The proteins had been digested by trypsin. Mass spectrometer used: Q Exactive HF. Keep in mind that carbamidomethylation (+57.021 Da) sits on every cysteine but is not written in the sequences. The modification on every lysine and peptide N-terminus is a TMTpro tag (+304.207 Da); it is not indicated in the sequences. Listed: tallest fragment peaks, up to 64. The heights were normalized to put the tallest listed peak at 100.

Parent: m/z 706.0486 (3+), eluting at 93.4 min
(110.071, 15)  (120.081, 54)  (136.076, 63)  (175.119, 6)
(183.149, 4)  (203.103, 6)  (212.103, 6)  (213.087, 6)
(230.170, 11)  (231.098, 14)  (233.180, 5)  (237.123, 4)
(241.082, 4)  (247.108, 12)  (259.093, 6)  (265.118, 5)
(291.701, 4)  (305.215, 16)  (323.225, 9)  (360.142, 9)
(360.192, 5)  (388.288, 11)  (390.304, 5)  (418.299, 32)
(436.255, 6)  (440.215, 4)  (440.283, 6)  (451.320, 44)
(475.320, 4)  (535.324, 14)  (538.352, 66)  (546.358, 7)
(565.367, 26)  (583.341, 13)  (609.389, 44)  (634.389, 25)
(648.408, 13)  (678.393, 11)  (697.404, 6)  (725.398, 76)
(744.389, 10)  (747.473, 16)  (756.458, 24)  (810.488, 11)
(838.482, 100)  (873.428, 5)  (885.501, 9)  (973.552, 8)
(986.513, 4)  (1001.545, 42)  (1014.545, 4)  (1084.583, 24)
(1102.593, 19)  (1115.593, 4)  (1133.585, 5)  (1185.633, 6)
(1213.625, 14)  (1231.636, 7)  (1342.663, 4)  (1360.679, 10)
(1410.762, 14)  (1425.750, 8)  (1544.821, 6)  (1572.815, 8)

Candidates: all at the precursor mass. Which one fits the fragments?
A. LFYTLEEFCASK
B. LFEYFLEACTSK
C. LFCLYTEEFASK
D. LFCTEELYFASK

C, LFCLYTEEFASK. Matched fragment ions of the b and y series: 5 for A, 4 for B, 15 for C and 8 for D.

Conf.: very strong, 99%
Interpreted peaks:
m/z 838.482: b4
m/z 725.398: b3
m/z 538.352: y2
m/z 136.076: imm Y
m/z 120.081: imm F
m/z 609.389: y3
m/z 451.320: y1
m/z 1001.545: b5
m/z 418.299: b1
m/z 565.367: b2
m/z 756.458: y4
m/z 1084.583: b6-H2O
m/z 1102.593: b6
m/z 305.215: intact tag
m/z 231.098: internal TE
m/z 1213.625: b7-H2O
m/z 247.108: internal YT-H2O
m/z 810.488: a4
m/z 1360.679: b8
m/z 885.501: y5
m/z 360.142: internal TEE
m/z 973.552: a5
m/z 1231.636: b7
m/z 259.093: internal EE
m/z 697.404: a3
m/z 203.103: internal TE-CO
m/z 213.087: internal TE-H2O
m/z 265.118: internal YT
m/z 390.304: a1
m/z 1342.663: b8-H2O
m/z 241.082: internal EE-H2O
m/z 1014.545: y6
m/z 237.123: internal YT-CO
m/z 1115.593: y7